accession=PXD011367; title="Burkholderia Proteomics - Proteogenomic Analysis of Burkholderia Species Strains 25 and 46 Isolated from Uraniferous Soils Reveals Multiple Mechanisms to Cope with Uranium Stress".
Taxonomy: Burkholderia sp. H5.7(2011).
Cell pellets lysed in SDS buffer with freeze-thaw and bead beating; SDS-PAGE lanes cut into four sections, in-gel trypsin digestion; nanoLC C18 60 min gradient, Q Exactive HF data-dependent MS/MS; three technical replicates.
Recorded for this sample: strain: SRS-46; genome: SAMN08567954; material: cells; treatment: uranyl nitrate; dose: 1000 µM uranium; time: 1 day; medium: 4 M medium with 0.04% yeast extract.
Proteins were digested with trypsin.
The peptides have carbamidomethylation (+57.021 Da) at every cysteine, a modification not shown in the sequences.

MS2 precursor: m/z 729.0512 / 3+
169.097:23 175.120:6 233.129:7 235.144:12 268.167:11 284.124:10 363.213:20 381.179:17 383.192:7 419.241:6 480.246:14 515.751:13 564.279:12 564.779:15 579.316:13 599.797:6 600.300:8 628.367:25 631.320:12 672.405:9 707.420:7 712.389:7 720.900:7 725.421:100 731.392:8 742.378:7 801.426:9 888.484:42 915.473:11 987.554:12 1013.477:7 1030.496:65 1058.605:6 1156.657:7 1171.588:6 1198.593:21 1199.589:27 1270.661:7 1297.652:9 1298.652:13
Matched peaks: y6 = 628.367, y7 = 725.421, y7²⁺ = 363.213, y8 = 888.484, y9 = 987.554, y12 = 1270.661, b3 = 419.241, b5 = 631.320, b7 = 801.426, b8 = 915.473, b9 = 1030.496, b9²⁺ = 515.751, b10²⁺ = 564.279, b11 = 1198.593, b11²⁺ = 599.797, b12 = 1297.652, b9-NH3 = 1013.477, a2 = 235.144, int. PA = 169.097, int. PAV = 268.167, int. DPA = 284.124, int. PPAD = 381.179, int. PDVA = 383.192, int. PPADV = 480.246, int. PPADVV = 579.316, b10²⁺ M+1 = 564.779, b11²⁺ M+1 = 600.300, b11 M+1 = 1199.589, b12 M+1 = 1298.652
Hits:
1. YVRPDVANDPAVYPPADVVK [confident, 99%]
PTMs: none | Molecular formula: C100H153N25O30 | Calculated monoisotopic mass: 2184.1215 Da | Precursor error: +4.7 ppm | Bond coverage: 10 of 19 | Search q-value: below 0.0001